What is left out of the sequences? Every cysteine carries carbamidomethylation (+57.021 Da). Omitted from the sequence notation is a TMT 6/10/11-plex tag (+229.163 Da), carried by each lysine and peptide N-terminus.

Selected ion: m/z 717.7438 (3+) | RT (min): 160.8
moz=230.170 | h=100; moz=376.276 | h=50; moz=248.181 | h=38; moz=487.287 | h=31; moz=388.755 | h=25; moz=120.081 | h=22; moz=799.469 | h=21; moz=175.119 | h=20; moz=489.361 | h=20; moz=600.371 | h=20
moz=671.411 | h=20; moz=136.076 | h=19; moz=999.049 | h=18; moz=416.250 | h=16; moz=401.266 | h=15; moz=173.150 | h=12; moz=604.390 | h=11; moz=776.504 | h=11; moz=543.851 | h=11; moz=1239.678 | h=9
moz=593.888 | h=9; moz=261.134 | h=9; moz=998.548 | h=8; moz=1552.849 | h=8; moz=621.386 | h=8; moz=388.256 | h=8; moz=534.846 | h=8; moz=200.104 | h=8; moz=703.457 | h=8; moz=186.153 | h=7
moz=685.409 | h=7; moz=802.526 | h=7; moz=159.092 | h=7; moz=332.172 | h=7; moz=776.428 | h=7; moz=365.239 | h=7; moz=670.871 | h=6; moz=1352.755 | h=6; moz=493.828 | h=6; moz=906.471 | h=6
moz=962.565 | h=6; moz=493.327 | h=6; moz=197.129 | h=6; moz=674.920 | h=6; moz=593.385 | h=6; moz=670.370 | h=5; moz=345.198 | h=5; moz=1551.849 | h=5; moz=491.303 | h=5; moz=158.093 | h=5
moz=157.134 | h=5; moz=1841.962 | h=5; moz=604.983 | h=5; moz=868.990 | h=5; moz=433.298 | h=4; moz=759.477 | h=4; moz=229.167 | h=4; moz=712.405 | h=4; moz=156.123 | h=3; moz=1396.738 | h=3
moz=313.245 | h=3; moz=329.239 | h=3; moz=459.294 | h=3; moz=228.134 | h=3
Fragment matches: y1 +R at 175.119 | y4 +MLK at 776.504 | y4(2+) at 388.755 | y6 +AD at 962.565 | y8 +NY at 1239.678 | y9 +L at 1352.755 | y11 +AQ at 1551.849 | y11(2+) at 776.428 | b1 +W at 416.250 | b2 +A at 487.287 | b3 +I at 600.371 | b4 +A at 671.411 | b5 +Q at 799.469 | y1-17 at 158.093 | y4-17 at 759.477 | a1 at 388.256 | a2 at 459.294 | immonium Y at 136.076 | immonium W at 159.092 | whole tag at 230.170 | y11 isotope at 1552.849
Hits:
1) WAIAQLNYADMLKR, probability 99%
PTMs: only the fixed ones | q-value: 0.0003 | Organism: Homo sapiens | Neutral mass: 2150.210 Da | Residues the ladder does not order: N7-Y8, A9-D10, M11-K13

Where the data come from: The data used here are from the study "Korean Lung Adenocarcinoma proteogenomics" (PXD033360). organism=Homo sapiens. Sample details: material: lung tissue; clinical group: never-smoker lung adenocarcinoma without EGFR or ALK alteration; extract: tryptic peptides, high-pH reversed-phase fraction, global proteome; fraction: 5. Digested with trypsin. Instrument = Q Exactive; fragmentation = HCD.